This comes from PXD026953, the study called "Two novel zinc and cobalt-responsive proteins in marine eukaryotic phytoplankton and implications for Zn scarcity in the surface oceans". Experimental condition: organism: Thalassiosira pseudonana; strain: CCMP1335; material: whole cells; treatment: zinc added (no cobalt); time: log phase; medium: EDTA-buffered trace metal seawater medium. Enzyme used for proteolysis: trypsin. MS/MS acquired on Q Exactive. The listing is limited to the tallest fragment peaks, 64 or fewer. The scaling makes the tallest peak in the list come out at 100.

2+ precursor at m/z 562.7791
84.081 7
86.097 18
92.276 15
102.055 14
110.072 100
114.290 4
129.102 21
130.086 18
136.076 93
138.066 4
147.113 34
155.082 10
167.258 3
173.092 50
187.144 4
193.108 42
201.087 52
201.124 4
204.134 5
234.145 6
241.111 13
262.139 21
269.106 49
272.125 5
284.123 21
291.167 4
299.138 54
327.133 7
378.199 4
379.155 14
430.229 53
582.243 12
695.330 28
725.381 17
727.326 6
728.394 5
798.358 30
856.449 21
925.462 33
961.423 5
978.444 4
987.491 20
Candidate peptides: {"HMQANLPADK": 0.99}
Precursor mass error: -0.7 ppm; Neutral mass: 1123.544 Da; Order taken from the database: A4-N5, P7-A8
Ion assignments:
K-NH3 immonium	84.08
L/I immonium	86.10
H immonium	110.07
y1-H2O	129.10
y1-NH3	130.09
y1	147.11
a2	241.11
y2	262.14
b2	269.11
int. PAD	284.12
b3-H2O	379.16
y4	430.23
b5	582.24
b6	695.33
y7	728.39
y8	856.45
b9-NH3	961.42
b9	978.44
y9	987.49